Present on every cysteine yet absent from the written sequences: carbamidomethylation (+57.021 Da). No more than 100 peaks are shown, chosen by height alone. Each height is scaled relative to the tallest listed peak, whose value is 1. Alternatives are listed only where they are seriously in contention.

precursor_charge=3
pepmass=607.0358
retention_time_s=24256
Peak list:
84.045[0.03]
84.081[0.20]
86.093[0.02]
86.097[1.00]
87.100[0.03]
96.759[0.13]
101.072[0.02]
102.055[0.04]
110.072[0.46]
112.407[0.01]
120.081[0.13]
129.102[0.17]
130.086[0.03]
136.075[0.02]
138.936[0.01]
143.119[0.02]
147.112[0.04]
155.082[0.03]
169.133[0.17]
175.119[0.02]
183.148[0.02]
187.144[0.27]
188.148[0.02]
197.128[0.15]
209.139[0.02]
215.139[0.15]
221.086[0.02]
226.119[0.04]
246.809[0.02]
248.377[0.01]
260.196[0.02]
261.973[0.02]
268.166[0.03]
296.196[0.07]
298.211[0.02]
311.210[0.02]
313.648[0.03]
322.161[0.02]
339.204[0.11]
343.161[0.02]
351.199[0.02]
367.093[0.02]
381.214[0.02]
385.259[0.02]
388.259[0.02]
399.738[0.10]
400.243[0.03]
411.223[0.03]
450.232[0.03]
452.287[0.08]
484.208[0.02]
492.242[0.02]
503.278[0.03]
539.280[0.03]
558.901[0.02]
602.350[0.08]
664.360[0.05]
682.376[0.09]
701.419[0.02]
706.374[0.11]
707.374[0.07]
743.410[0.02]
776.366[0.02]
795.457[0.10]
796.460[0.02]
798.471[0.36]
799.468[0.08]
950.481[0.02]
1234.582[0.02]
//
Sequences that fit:
  TLEPGLAILLPVVDQIK [high, 99%]
PTMs: none
Error: -0.6 ppm
Share of listed intensity explained: 69%
Neutral mass: 1818.086 Da
Stretches of unproven order: T1-L2, E3-A7
Labelled peaks:
86.097,Imm-L/I
798.471,y7+
187.144,a2+
84.081,Imm-K-NH3
129.102,y1-H2O+
197.128,b2-H2O+
215.139,b2+
339.204,int PGLA
795.457,b8+
399.738,y7++
682.376,b7+
602.350,y5+
799.468,y7+ M+1
452.287,int PGLAI
296.196,int PVV
664.360,b7-H2O+
147.112,y1+
102.055,Imm-E
400.243,y7++ M+1
268.166,int PGL
155.082,int PG
84.045,Imm-E-H2O
87.100,Imm-L/I M+1
539.280,int PVVDQ
411.223,int PVVD
503.278,y4+
130.086,y1-NH3+
388.259,y3+
701.419,y6+
796.460,b8+ M+1
343.161,int VDQ
101.072,Imm-Q
188.148,a2+ M+1
260.196,y2+
298.211,int LAI

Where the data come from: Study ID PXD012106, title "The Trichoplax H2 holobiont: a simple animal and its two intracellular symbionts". Sample from Trichoplax sp. H2. Recorded for this sample: material: whole animals. Peptides were generated by digestion with trypsin. Tandem mass spectra were obtained on Q Exactive by means of HCD fragmentation.